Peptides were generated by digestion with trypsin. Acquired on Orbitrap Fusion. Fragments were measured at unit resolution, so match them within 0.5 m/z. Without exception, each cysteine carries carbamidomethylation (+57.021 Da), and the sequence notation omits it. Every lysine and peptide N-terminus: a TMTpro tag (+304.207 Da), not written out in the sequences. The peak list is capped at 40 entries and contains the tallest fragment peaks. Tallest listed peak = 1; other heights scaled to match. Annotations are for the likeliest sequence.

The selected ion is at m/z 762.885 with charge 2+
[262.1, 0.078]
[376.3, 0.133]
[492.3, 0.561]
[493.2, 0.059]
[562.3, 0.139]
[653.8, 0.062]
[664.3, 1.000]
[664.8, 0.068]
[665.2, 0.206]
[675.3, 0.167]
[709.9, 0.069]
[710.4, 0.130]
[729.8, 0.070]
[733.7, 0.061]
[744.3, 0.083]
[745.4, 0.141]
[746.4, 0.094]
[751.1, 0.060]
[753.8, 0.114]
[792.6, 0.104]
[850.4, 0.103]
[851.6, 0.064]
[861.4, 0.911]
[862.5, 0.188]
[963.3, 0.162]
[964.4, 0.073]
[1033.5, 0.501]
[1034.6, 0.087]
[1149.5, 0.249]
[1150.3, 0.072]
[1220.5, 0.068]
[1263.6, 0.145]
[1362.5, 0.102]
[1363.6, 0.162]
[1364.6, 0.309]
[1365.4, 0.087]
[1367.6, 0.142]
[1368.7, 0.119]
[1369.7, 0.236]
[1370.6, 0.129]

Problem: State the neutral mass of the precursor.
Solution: From (m/z − 1.00728) × 2 we get 1523.755 Da.

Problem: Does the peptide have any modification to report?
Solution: No, none to report.

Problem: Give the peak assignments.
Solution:
- y2 +SR, 262.1
- y4 +TE, 492.3
- y6 +GD, 664.3
- y8 +AD, 850.4
- y9 +L, 963.3
- y10 +W, 1149.5
- b1 +A, 376.3
- b2 +W, 562.3
- b3 +L, 675.3
- b4 +A, 746.4
- b5 +D, 861.4
- b7 +GD, 1033.5
- b9 +TE, 1263.6
- prec-H2O^2+, 753.8
- y4 isotope, 493.2
- b5 isotope, 862.5
- y9 isotope, 964.4
- b7 isotope, 1034.6

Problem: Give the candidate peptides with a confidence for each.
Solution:
- AWLADGDTESR (prob. 99%)

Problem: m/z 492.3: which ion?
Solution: The m/z 492.3 peak is y4, meaning the last 4 residues (TESR), charge 1+.

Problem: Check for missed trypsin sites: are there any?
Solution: None present.

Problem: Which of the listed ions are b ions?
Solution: b1, b2, b3, b4, b5, b7 and b9.